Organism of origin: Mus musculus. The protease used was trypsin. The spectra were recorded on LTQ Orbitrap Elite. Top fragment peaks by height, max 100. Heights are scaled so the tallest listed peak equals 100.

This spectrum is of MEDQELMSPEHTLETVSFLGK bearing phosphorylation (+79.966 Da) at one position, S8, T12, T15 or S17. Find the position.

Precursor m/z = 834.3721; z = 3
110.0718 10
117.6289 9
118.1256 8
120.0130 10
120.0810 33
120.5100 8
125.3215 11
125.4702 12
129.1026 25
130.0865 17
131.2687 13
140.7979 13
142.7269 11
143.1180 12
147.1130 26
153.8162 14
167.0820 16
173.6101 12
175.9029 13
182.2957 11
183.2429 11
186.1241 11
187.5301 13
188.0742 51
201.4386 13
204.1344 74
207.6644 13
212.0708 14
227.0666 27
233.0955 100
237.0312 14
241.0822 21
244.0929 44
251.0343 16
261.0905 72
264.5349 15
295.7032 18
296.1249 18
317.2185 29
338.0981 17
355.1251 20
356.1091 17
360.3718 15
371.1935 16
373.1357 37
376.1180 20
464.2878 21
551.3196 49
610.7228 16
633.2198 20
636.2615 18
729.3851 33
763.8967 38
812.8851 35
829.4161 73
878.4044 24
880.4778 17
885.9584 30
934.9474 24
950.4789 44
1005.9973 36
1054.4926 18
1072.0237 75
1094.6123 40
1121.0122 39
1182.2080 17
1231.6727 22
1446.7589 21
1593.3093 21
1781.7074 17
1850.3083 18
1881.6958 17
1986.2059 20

The site turns out to be S8: MEDQELMS[+79.9663]PEHTLETVSFLGK. Agreement with y13^2 at 729.3851, y10 at 1094.6123 and y11 at 1231.6727 is found for S8 but not for T12. The fragment evidence, y13^2 at 729.3851, y10 at 1094.6123 and y11 at 1231.6727, agrees with S8 but not with T15. Checked against y5 at 551.3196, y13^2 at 729.3851 and y10 at 1094.6123: S8 fits, no fit for S17.

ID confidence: very strong
Fragment assignments:
- 147.1130: y1
- 204.1344: y2
- 317.2185: y3
- 464.2878: y4
- 551.3196: y5
- 880.4778: y8
- 1094.6123: y10
- 1231.6727: y11
- 729.3851: y13^2
- 812.8851: y14^2
- 878.4044: y15^2
- 934.9474: y16^2
- 1121.0122: y19^2
- 261.0905: b2
- 376.1180: b3
- 633.2198: b5
- 129.1026: y1-H2O
- 130.0865: y1-NH3
- 186.1241: y2-H2O
- 763.8967: y14-H3PO4^2
- 829.4161: y15-H3PO4^2
- 885.9584: y16-H3PO4^2
- 950.4789: y17-H3PO4^2
- 1054.4926: y18-H2O^2
- 1072.0237: y19-H3PO4^2
- 233.0955: a2
- 244.0929: int(DQ)
- 355.1251: int(EDQ-H2O)
- 371.1935: int(QEL)
- 373.1357: int(EDQ)
- 110.0718: Imm-H
- 120.0810: Imm-F